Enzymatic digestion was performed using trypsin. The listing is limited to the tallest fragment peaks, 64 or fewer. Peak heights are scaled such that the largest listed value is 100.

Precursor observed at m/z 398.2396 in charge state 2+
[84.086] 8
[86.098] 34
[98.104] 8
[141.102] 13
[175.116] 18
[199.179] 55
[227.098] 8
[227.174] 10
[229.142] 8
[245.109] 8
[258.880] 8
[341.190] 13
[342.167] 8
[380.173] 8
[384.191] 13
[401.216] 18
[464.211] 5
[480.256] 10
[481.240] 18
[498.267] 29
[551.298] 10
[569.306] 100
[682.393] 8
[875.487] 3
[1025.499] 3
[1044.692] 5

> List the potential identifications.
ILAPRPE
Confidence in the match: firm, 99%

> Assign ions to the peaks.
L/I immonium at 86.098; a_2 at 199.179; y_2-H2O at 227.098; b_2 at 227.174; y_2 at 245.109; y_3-NH3 at 384.191; y_3 at 401.216; y_4-H2O at 480.256; y_4-NH3 at 481.240; y_4 at 498.267; y_5-H2O at 551.298; y_5 at 569.306; y_6 at 682.393

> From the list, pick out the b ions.
b2.

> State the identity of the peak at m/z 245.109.
The ion y_2 accounts for m/z 245.109: the last 2 residues (PE), charge 1+.

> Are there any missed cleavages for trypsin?
No site was missed.

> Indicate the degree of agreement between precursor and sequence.
m/z calculated: 398.2398. Resulting error: -0.5 ppm.